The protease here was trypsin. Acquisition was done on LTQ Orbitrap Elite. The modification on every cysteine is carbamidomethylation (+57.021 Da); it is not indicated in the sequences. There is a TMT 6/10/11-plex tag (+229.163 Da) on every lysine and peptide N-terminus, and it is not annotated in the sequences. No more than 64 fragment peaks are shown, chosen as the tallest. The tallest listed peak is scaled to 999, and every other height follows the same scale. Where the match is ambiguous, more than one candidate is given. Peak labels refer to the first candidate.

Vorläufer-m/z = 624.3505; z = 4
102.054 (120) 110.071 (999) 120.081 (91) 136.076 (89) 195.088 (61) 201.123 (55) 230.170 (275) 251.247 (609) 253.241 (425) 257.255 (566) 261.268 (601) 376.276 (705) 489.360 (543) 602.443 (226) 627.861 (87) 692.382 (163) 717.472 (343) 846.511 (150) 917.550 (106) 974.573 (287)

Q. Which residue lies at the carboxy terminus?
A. Lysine, i.e. K.

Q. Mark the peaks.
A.
  376.276 y1
  489.360 y2
  602.443 y3
  717.472 y4
  846.511 y5
  917.550 y6
  974.573 y7
  627.861 b6++
  692.382 b7++
  195.088 int. HG
  102.054 E immonium
  110.071 H immonium
  120.081 F immonium
  136.076 Y immonium
  230.170 whole tag

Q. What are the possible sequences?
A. FYKDLEEHGAEDLIK
How sure: secure, 99%

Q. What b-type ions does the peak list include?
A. b6 and b7.

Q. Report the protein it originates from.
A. Arp2/3 complex 34 kDa subunit (MGAL_10B049048, A0A8B6CTE1), residues 63 to 77.

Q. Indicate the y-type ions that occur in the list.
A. y1, y2, y3, y4, y5, y6 and y7.

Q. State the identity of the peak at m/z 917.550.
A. The peak at m/z 917.550 is assigned to y6, which represents the last 6 residues (AEDLIK), charge 1+.